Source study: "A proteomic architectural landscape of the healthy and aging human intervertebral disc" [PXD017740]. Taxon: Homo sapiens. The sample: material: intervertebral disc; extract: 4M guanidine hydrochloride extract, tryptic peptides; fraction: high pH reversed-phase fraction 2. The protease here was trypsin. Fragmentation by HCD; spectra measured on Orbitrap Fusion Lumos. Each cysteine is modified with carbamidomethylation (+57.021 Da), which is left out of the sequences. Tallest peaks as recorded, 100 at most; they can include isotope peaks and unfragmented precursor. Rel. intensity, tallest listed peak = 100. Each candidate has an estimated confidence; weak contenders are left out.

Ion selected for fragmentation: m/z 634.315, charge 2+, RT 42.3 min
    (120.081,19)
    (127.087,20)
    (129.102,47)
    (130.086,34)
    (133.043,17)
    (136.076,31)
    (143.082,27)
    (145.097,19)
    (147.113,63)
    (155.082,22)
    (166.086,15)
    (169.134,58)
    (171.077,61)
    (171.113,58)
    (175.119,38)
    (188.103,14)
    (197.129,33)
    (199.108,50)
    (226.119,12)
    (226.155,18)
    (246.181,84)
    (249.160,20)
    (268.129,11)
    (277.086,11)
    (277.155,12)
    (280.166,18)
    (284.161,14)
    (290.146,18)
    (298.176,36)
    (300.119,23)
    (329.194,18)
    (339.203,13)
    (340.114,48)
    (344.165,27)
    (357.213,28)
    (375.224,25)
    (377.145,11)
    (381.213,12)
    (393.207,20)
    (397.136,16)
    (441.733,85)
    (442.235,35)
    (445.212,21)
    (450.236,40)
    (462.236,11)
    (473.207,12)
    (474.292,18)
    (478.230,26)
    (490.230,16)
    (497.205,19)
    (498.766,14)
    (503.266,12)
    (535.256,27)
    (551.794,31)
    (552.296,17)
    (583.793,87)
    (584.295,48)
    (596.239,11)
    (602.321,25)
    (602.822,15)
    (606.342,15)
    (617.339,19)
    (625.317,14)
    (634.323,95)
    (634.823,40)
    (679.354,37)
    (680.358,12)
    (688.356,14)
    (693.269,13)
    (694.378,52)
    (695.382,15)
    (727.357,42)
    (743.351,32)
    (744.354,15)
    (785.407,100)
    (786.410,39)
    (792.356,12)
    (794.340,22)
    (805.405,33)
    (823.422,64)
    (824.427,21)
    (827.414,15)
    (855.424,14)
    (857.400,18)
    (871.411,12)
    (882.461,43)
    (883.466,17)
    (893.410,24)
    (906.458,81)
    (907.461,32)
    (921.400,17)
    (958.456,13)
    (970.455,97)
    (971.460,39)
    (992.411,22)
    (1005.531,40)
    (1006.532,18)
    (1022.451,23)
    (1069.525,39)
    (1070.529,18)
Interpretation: TPVM(ox)EGYVEVK, secure
Chemical formula: C56H90N12O19S
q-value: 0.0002
Taxon: Homo sapiens
Observed mass: 1266.615 Da
Stretches of unproven order: G6-Y7
Ion assignments:
- 147.113: y1
- 246.181: y2
- 375.224: y3
- 474.292: y4
- 694.378: y6
- 823.422: y7
- 970.455: y8
- 1069.525: y9
- 583.793: y10(2+)
- 199.108: b2
- 298.176: b3
- 445.212: b4
- 794.340: b7
- 893.410: b8
- 1022.451: b9
- 129.102: y1-H2O
- 130.086: y1-NH3
- 357.213: y3-H2O
- 805.405: y7-H2O
- 906.458: y8-CH4SO
- 1005.531: y9-CH4SO
- 551.794: y10-CH4SO(2+)
- 280.166: b3-H2O
- 381.213: b4-CH4SO
- 958.456: b9-CH4SO
- 171.113: a2
- 602.321: p-CH4SO(2+)
- 625.317: p-H2O(2+)
- 344.165: internal-PVM(ox)
- 473.207: internal-PVM(ox)E
- 136.076: immonium Y
- 552.296: y10-CH4SO(2+) M+1
- 584.295: y10(2+) M+1
- 602.822: p-CH4SO(2+) M+1
- 695.382: y6 M+1
- 824.427: y7 M+1
- 907.461: y8-CH4SO M+1
- 971.460: y8 M+1
- 1006.532: y9-CH4SO M+1
- 1070.529: y9 M+1